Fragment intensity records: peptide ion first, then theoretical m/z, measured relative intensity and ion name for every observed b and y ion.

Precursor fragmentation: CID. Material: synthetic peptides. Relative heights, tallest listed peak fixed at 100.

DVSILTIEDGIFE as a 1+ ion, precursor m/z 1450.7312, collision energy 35
<pre>
528.303  2.78 = b5
629.350  5.55 = b6
709.304  5.55 = y6
742.435  11.11 = b7
822.388  4.17 = y7
871.477  11.11 = b8
923.436  6.95 = y8
986.504  8.33 = b9
1036.520  6.95 = y9
1043.526  37.50 = b10
1149.604  2.78 = y10
1156.610  100.00 = b11
1236.636  4.17 = y11
1303.678  45.83 = b12
</pre>

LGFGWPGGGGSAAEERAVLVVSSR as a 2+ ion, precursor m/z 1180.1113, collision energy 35
<pre>
448.251  15.00 = y4
547.320  8.00 = y5
561.282  14.00 = b5
658.335  9.00 = b6
660.404  18.01 = y6
693.889  6.00 = y13²⁺
715.356  5.00 = b7
737.405  10.00 = y14²⁺
759.472  18.99 = y7
765.360  7.00 = b16²⁺
772.378  7.00 = b8
794.426  10.00 = y16²⁺
800.879  13.00 = b17²⁺
822.937  17.00 = y17²⁺
829.399  7.00 = b9
830.509  52.00 = y8
850.413  14.00 = b18²⁺
851.448  12.00 = y18²⁺
886.421  9.00 = b10
899.974  96.00 = y19²⁺
956.489  13.00 = b20²⁺
973.453  10.00 = b11
986.611  40.99 = y9
993.014  24.00 = y20²⁺
1006.023  12.00 = b21²⁺
1021.524  24.00 = y21²⁺
1044.490  5.00 = b12
1049.539  10.00 = b22²⁺
1095.059  29.00 = y22²⁺
1115.653  100.00 = y10
1123.569  26.00 = y23²⁺
1244.696  14.00 = y11
1315.733  5.00 = y12
1373.612  12.00 = b15
1386.770  3.00 = y13
1473.802  1.00 = y14
1529.713  14.00 = b16
1530.823  12.00 = y15
1587.845  2.00 = y16
1600.750  7.00 = b17
1644.866  4.00 = y17
1699.819  20.00 = b18
1701.888  4.00 = y18
1798.941  12.00 = y19
1812.903  8.00 = b19
1911.971  6.00 = b20
</pre>

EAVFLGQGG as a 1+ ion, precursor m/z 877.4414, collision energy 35
<pre>
261.119  4.00 = y3
300.155  5.00 = b3
318.141  5.00 = y4
431.225  28.00 = y5
447.224  9.00 = b4
560.308  52.00 = b5
578.293  54.00 = y6
617.329  28.00 = b6
677.362  18.99 = y7
745.388  100.00 = b7
748.399  3.00 = y8
802.409  49.00 = b8
</pre>

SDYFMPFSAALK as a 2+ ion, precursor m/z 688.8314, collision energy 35
<pre>
331.234  2.00 = y3
366.130  12.00 = b3
367.216  2.00 = y7²⁺
402.271  1.00 = y4
489.303  2.00 = y5
513.198  16.00 = b4
587.802  20.00 = y10²⁺
636.372  1.00 = y6
644.238  52.98 = b5
645.315  12.00 = y11²⁺
733.424  100.00 = y7
864.465  41.99 = y8
888.360  1.00 = b7
975.392  1.00 = b8
1011.533  23.00 = y9
1046.429  2.00 = b9
1117.466  1.00 = b10
1174.597  4.00 = y10
1230.550  3.00 = b11
</pre>

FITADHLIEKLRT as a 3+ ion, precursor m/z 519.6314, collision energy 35
<pre>
261.160  10.00 = b2
362.207  2.00 = b3
389.251  1.00 = y3
433.245  11.00 = b4
505.311  6.00 = y8²⁺
562.825  4.00 = y9²⁺
598.343  11.00 = y10²⁺
641.364  2.00 = b11²⁺
648.867  100.00 = y11²⁺
705.409  7.00 = y12²⁺
</pre>

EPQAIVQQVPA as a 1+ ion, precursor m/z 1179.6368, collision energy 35
<pre>
638.351  2.00 = b6
766.409  2.00 = b7
894.468  7.00 = b8
993.536  100.00 = b9
</pre>